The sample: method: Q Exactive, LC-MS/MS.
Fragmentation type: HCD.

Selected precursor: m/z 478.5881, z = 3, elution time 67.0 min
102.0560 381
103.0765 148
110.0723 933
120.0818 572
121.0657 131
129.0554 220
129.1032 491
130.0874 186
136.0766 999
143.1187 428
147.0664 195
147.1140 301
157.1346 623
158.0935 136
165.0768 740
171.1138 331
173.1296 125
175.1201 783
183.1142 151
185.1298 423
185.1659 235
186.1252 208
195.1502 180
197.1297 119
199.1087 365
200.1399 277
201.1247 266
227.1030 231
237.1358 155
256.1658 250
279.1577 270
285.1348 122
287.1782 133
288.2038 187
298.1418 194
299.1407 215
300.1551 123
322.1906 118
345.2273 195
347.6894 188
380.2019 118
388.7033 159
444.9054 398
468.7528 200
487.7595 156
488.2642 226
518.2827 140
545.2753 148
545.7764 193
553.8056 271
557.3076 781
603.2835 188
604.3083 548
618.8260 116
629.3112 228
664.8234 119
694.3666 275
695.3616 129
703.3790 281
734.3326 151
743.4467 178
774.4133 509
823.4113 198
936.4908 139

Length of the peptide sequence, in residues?
Its length is 13 residues.

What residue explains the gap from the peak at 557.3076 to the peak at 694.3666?
The difference is 137.0590, which corresponds to histidine (H), residue mass 137.0589.

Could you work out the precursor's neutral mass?
1432.742 Da, calculated as (m/z − 1.00728) × 3.

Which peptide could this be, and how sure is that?
TPEAVIEHPDAVR
Certainty: high, 99%
Lower-ranked matches: none found

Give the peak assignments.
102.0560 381 immonium E
103.0765 148 ?
110.0723 933 immonium H
120.0818 572 ?
121.0657 131 ?
129.0554 220 ?
129.1032 491 ?
130.0874 186 ?
136.0766 999 ?
143.1187 428 ?
147.0664 195 ?
147.1140 301 ?
157.1346 623 ?
158.0935 136 y1-NH3
165.0768 740 ?
171.1138 331 a2
173.1296 125 ?
175.1201 783 y1
183.1142 151 ?
185.1298 423 ?
185.1659 235 ?
186.1252 208 ?
195.1502 180 ?
197.1297 119 ?
199.1087 365 b2
200.1399 277 ?
201.1247 266 ?
227.1030 231 ?
237.1358 155 ?
256.1658 250 ?
279.1577 270 y5^2
285.1348 122 ?
287.1782 133 ?
288.2038 187 ?
298.1418 194 internal PEA
299.1407 215 ?
300.1551 123 a3
322.1906 118 ?
345.2273 195 y3
347.6894 188 y6^2
380.2019 118 ?
388.7033 159 ?
444.9054 398 y12^3
468.7528 200 y8^2
487.7595 156 b9^2
488.2642 226 ?
518.2827 140 y9^2
545.2753 148 b10^2
545.7764 193 b10^2 M+1
553.8056 271 y10^2
557.3076 781 y5
603.2835 188 ?
604.3083 548 ?
618.8260 116 ?
629.3112 228 ?
664.8234 119 ?
694.3666 275 y6
695.3616 129 ?
703.3790 281 ?
734.3326 151 ?
743.4467 178 ?
774.4133 509 ?
823.4113 198 y7
936.4908 139 y8